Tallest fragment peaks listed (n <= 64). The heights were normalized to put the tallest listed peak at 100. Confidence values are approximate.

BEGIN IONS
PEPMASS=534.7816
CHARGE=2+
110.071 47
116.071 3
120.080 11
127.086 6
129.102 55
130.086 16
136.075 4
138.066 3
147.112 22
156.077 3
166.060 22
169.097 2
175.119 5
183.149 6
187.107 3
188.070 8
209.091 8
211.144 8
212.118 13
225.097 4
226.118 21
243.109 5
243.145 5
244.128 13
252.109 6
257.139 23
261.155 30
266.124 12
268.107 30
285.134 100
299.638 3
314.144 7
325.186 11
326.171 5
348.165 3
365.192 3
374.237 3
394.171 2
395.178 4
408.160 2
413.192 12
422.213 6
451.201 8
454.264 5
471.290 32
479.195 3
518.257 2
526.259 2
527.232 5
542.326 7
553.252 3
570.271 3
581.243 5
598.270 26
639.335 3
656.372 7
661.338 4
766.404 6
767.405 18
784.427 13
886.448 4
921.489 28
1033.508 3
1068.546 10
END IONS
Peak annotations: y1 = 147.112, y2 = 261.155, y3 = 374.237, y4 = 471.290, y5 = 542.326, y6 = 656.372, y7 = 784.427, y8 = 921.489, b2 = 285.134, b3 = 413.192, b4 = 527.232, b5 = 598.270, b5^2 = 299.638, b6^2 = 348.165, y1-H2O = 129.102, y1-NH3 = 130.086, y2-H2O = 243.145, y2-NH3 = 244.128, y4-NH3 = 454.264, y7-NH3 = 767.405, b3-H2O = 395.178, b5-NH3 = 581.243, a2 = 257.139, int. AP = 169.097, int. PL-CO = 183.149, int. PL = 211.144, int. QN = 243.109, int. HQ = 266.124, int. QNA = 314.144, int. PLN = 325.186, int. HQNA = 451.201, Imm-H = 110.071, Imm-F = 120.080
Likeliest peptide: FHQNAPLNK, 0.99
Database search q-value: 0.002; Observed mass: 1067.549 Da

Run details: Digestion: trypsin. Analysis was carried out on Q Exactive. Fragment peaks have been charge-reduced to 1+ wherever their charge could be determined.